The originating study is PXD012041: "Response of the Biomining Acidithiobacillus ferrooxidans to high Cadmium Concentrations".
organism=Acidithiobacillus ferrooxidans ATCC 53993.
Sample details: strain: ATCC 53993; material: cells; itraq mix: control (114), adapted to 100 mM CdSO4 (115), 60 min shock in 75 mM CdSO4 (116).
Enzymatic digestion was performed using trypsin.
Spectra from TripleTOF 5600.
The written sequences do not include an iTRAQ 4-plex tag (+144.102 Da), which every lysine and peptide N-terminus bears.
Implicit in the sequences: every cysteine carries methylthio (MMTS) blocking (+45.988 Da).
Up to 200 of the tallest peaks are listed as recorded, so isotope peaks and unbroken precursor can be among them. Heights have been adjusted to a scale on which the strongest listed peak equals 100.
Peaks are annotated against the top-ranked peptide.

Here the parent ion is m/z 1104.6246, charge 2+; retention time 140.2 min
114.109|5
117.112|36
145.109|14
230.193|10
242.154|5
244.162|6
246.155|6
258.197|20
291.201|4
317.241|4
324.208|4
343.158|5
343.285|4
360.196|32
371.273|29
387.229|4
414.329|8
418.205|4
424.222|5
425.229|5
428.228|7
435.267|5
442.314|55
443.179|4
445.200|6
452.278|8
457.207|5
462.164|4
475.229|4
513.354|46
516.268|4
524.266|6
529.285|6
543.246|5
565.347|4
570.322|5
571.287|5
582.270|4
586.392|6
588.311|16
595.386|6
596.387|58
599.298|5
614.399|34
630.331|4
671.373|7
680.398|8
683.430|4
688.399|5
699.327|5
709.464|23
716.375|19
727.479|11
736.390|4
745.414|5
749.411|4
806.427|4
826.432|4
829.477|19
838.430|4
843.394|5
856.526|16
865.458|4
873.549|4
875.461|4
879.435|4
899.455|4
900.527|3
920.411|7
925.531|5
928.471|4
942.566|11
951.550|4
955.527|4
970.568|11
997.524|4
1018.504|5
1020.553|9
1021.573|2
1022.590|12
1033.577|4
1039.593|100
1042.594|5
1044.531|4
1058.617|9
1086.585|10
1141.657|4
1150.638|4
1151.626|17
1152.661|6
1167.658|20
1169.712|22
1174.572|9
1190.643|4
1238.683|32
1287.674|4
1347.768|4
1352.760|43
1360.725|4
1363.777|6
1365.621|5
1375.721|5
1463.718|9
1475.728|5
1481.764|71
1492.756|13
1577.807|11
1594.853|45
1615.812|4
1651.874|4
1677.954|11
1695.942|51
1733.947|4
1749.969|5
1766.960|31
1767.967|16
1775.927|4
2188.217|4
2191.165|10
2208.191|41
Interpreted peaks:
1039.593	y_9
1481.764	y_13
596.387	b_5-H2O
442.314	b_3
513.354	b_4
1594.853	y_14
117.112	tag reporter
614.399	b_5
1238.683	y_11
360.196	y_3
1766.960	y_16
371.273	b_2
709.464	b_6-H2O
258.197	b_1
1167.658	y_10
716.375	y_6
1767.967	y_16 M+1
856.526	b_7
588.311	y_5
145.109	whole tag
970.568	b_8
727.479	b_6
1577.807	y_14-NH3
680.398	int(PILQID)
246.155	y_2
571.287	y_5-NH3
457.207	y_4-H2O
114.109	tag reporter
343.158	int(IDN)
343.285	a_2
875.461	y_16-NH3^2
1150.638	y_10-NH3
475.229	y_4
1021.573	y_9-H2O
Best candidate: IIAATIENAQPILQIDNAR [0.99]
Share of listed intensity explained: 56%; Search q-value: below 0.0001; From protein: Keratin, type I cytoskeletal 16 (KRT16, P08779); Position in protein: 178-196; Taxon: Homo sapiens; Observed mass: 2207.235 Da; Order not shown by the fragments: P11-L13, A18-R19